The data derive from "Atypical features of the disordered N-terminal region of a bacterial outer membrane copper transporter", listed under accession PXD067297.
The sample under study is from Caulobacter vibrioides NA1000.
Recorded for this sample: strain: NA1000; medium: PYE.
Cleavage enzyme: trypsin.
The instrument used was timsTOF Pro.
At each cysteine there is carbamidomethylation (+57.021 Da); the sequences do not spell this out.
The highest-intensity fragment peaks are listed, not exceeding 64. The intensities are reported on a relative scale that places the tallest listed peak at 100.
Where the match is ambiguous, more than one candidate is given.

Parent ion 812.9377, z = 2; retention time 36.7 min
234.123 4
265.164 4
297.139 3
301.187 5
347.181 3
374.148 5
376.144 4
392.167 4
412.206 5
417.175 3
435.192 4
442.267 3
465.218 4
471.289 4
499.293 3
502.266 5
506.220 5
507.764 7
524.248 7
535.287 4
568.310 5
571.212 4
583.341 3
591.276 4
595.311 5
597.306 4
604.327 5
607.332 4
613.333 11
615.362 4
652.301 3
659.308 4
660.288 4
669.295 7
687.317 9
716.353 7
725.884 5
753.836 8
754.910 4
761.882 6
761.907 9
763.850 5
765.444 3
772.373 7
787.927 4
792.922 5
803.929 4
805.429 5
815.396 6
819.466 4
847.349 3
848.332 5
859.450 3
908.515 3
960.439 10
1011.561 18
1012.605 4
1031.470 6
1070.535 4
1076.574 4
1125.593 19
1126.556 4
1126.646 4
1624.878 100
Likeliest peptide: THGLDYPLIINSGPK, favoured
Identified fragments: 301.187 y3; 502.266 y5; 524.248 b5; 687.317 b6; 669.295 b6-H2O; 803.929 precursor-H2O^2; 1624.878 precursor